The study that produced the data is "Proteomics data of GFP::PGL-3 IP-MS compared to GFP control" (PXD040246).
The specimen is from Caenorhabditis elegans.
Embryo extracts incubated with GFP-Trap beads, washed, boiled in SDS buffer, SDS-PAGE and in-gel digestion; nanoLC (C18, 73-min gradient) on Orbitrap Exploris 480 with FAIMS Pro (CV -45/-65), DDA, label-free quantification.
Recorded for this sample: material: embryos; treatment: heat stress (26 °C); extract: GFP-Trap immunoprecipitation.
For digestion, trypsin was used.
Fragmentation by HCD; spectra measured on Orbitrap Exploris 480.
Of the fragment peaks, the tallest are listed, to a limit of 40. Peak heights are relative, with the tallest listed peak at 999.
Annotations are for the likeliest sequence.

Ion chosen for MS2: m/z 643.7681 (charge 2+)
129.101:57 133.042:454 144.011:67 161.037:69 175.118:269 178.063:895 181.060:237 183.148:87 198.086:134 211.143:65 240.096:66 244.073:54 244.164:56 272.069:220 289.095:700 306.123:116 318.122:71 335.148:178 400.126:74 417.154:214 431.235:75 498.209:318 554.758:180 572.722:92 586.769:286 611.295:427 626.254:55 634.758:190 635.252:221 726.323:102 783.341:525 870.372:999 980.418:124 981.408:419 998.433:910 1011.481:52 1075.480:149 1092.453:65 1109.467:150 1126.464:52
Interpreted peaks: 175.118 = y1, 335.148 = y2, 498.209 = y3, 611.295 = y4, 726.323 = y5, 783.341 = y6, 870.372 = y7, 998.433 = y8, 289.095 = b2, 417.154 = b3, 318.122 = y2-NH3, 980.418 = y8-H2O, 981.408 = y8-NH3, 1109.467 = y9-NH3, 272.069 = b2-NH3, 400.126 = b3-NH3, 133.042 = a1, 634.758 = p-H2O^2+, 635.252 = p-NH3^2+
Proposed sequence: C[Carbamidomethyl]QQSGDLYC[Carbamidomethyl]R
How sure: very strong
PTMs: carbamidomethylation on C1 and carbamidomethylation on C9
Elemental formula: C50H79N17O19S2
Mass error: +2.9 ppm
Explained intensity: 69%
Cleavages seen: 8 of 9
Taxon: Caenorhabditis elegans
Residues the ladder does not order: C1-Q2